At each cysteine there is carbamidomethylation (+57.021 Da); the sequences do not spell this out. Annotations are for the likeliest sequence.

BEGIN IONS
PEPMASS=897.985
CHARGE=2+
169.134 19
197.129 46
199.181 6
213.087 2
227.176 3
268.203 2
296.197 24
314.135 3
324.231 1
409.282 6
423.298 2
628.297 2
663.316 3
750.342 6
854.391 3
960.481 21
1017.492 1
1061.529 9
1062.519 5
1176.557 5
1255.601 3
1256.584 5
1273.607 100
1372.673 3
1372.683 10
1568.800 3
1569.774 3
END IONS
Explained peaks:
- y5+, 663.316
- y6+, 750.342
- y8+, 960.481
- y9+, 1061.529
- y10+, 1176.557
- y11+, 1273.607
- y12+, 1372.673
- y14+, 1568.800
- b2+, 227.176
- b3+, 324.231
- b4+, 423.298
- y11-H2O+, 1255.601
- y11-NH3+, 1256.584
- y11-H2O++, 628.297
- a2+, 199.181
- internal-PV-CO, 169.134
- internal-PV, 197.129
- internal-PD, 213.087
- internal-PVV, 296.197
- internal-PDT, 314.135
- internal-IPVV, 409.282
Top candidate: LIPVVPDTPLSNESWK, confident
Mods: none; Elemental formula: C83H131N19O25; Explained intensity: 92%; Protein match: Uncharacterized protein LOC113508755 (LOC113508755, A0A7E5X536); Protein positions: 207-222; Species: Trichoplusia ni; Residues whose order the peaks leave open: P9-L10, N12-K16

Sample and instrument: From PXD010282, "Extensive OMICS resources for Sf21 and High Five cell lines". Organisms in this study: Spodoptera frugiperda and Trichoplusia ni. Recorded for this sample: strain: High Five; material: cells; extract: tryptic peptides, high pH reversed-phase prefractionated; method: MaxQuant Andromeda peak list, HCD FTMS. The digest was prepared with trypsin. Note that fragments of known charge are reported as if singly charged.